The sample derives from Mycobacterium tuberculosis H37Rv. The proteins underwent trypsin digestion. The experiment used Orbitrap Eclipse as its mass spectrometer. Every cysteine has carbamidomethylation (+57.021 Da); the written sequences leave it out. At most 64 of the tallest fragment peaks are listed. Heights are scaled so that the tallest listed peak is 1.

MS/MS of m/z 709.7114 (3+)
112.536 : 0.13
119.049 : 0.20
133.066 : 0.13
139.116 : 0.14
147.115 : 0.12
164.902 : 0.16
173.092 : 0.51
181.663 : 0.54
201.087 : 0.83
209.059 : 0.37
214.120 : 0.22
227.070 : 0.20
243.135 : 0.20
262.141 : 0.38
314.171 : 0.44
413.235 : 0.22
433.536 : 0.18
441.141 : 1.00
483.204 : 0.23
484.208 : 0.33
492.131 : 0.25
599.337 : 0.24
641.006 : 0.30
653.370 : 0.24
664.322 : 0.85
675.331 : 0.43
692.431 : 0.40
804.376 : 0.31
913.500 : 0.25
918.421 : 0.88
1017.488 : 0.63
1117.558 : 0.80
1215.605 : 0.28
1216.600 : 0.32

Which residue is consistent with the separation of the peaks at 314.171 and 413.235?
Gap of 99.064 observed, consistent with residue mass 99.068 for valine (V).

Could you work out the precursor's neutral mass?
Computed: 2126.112 Da. Method: (m/z − 1.00728) × 3.

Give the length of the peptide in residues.
20 amino acid residues.

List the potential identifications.
1) AEIVASVLEVVVNEGDQIDK (prob. 0.99)

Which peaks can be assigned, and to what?
147.115 -> y1, 262.141 -> y2, 675.331 -> y6, 804.376 -> y7, 918.421 -> y8, 1017.488 -> y9, 1215.605 -> y11, 201.087 -> b2, 314.171 -> b3, 413.235 -> b4, 664.322 -> y12-NH3^2+, 173.092 -> a2, 214.120 -> VN internal, 243.135 -> EI internal, 1216.600 -> y11 M+1

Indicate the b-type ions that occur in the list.
b2, b3 and b4.

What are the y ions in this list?
y1, y2, y6, y7, y8, y9 and y11.

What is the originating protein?
Biotinylated protein TB7.3 (Rv3221c, P9WPQ1), residues 7 to 26.

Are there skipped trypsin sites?
No, none.